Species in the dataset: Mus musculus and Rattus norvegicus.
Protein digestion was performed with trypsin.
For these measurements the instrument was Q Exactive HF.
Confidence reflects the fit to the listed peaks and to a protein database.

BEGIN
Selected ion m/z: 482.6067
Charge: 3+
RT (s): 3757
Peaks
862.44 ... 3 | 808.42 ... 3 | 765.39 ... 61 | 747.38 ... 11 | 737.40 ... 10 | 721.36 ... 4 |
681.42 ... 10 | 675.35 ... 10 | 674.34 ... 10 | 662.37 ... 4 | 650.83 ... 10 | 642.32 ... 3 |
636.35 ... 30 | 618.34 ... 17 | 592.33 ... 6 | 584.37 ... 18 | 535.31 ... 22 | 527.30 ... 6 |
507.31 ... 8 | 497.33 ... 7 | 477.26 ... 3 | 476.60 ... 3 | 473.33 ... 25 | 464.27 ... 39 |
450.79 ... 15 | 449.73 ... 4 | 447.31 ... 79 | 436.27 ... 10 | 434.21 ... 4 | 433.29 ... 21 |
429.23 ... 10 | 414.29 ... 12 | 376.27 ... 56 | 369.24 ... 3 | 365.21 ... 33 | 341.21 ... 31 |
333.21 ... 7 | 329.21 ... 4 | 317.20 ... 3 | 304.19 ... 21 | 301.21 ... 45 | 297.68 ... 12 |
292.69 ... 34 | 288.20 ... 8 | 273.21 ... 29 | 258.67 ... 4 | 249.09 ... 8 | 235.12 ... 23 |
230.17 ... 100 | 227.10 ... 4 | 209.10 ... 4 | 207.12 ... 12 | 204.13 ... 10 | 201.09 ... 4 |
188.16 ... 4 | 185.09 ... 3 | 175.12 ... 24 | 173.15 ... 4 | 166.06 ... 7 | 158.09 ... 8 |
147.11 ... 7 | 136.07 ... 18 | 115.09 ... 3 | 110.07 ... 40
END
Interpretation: (+229.16)-AYATEPHAK(+229.16)
Chance of being right: 99%
Molecular formula: C60[13C]8H106N14[15N]2O18; Theoretical neutral mass: 1444.8080 Da; Precursor mass error: -6.7 ppm; Bonds covered: 8 of 8; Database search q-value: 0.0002
Fragment annotation:
immonium H	110.07
immonium Y	136.07
internal PH-28	207.12
internal HA	209.10
internal EP	227.10
intact tag	230.17
internal PH	235.12
a1	273.21
y3^2	292.69
b1	301.21
y4^2	341.21
y1	376.27
a2	436.27
y2	447.31
b2	464.27
parent-18^3	476.60
a3	507.31
b3	535.31
y3	584.37
b4-18	618.34
b4	636.35
y4	681.42
a5	737.40
b5-18	747.38
b5	765.39
b6	862.44